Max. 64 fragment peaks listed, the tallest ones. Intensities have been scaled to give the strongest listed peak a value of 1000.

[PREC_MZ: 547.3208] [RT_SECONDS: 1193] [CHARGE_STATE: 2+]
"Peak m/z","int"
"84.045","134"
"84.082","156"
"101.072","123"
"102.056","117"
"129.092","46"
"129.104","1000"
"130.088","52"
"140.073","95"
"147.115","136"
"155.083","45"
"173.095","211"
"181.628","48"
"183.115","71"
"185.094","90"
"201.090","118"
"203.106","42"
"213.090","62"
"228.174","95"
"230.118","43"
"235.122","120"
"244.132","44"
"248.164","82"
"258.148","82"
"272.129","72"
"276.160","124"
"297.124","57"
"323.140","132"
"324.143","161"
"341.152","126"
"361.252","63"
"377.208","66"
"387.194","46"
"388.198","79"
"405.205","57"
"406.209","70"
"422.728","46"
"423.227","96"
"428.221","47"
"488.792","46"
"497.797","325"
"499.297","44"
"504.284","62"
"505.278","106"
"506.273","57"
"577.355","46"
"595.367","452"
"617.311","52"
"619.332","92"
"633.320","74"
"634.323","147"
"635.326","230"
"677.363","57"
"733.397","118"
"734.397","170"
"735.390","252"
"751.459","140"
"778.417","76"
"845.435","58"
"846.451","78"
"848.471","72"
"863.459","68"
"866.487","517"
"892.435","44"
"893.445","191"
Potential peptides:
1) VKDGVPHLTK (very strong)
Chemical formula: C49H84N14O14
Monoisotopic mass: 1092.6291 Da
Mass error: -1.9 ppm
Explained intensity: 42%
Bonds covered: 7 of 9
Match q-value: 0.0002
Neutral mass: 1092.627 Da
Order not shown by the fragments: G4-V5, P6-H7
Peak assignments: y1 +K (147.115) | y2 +T (248.164) | y3 +L (361.252) | y5 +PH (595.367) | y7 +GV (751.459) | y8 +D (866.487) | y9 2+ +K (497.797) | b2 +VK (228.174) | b5 +DGV (499.297) | y1-H2O (129.104) | y1-NH3 (130.088) | y5-H2O (577.355) | y8-H2O (848.471) | y9-H2O 2+ (488.792) | internal DGV (272.129) | imm K-NH3 (84.082)

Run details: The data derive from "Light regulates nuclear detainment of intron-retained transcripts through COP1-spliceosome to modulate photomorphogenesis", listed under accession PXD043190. Taxon: Arabidopsis thaliana. Conditions of this sample: genotype: DCS3 overexpression (HA tag); treatment: immunoprecipitation bait DCS3 (HA tag). Enzyme used for proteolysis: trypsin. Acquisition: HCD on Orbitrap Fusion.